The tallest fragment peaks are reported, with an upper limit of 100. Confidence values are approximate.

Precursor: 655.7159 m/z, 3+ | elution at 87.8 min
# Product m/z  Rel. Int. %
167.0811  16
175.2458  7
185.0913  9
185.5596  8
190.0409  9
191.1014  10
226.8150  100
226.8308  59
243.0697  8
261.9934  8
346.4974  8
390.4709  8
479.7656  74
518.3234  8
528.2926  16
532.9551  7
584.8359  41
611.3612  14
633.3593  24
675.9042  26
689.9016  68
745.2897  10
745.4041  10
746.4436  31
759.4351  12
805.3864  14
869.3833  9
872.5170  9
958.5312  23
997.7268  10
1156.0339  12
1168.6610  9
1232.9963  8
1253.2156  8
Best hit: [TMTpro]-DRGPIDPLPLLPSVTA (prob. 0.90)
Elemental formula: C83[13C]7H150N20[15N]2O26
Monoisotopic mass: 1964.1267 Da
Mass error: -0.4 ppm
Bond coverage: 7 of 15
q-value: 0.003
Organism: Bdellovibrio bacteriovorus
What each peak is: {"167.0811": "PS-18 internal", "185.0913": "PS internal", "191.1014": "y2", "479.7656": "b6(2+)", "528.2926": "b7(2+)", "584.8359": "b8(2+)", "633.3593": "b3", "689.9016": "b10(2+)", "746.4436": "b11(2+)", "958.5312": "b6", "1168.6610": "b8"}

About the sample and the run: Digest: trypsin. The peptides were measured on Orbitrap Fusion Lumos.